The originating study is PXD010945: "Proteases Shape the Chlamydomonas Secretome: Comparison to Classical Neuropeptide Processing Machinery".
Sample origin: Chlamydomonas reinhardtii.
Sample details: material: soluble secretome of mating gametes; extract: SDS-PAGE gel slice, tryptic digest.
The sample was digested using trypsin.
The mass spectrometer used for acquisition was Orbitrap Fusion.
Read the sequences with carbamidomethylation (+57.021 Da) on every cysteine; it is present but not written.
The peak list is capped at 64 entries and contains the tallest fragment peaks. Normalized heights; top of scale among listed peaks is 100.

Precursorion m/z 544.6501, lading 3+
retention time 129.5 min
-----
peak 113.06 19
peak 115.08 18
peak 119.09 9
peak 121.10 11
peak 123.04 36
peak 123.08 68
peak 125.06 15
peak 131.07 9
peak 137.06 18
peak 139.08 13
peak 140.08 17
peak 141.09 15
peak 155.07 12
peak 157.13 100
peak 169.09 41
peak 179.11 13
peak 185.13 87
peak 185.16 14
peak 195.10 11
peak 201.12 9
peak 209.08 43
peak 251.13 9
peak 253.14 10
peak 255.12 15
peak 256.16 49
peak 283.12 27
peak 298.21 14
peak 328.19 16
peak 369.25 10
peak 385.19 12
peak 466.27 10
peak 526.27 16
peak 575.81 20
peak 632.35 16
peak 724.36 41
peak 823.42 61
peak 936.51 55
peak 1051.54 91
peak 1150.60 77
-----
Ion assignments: a2 = 157.13, y8 = 1051.54, b2 = 185.13, y9 = 1150.60, y6 = 823.42, y7 = 936.51, int(ALA) = 256.16, y5 = 724.36, y9²⁺ = 575.81, y10²⁺ = 632.35, int(IVD) = 328.19, y8²⁺ = 526.27, b3 = 298.21, y3 = 466.27, b4 = 369.25
Suggested sequence: IALAIVDLVEEYRK (prob. 99%)
Mods: none
Calculated monoisotopic mass: 1630.9294 Da
Explained intensity: 59%
Taxon: Chlamydomonas reinhardtii
Precursor neutral mass: 1630.928 Da
Order not shown by the fragments: I1-A2, Y12-K14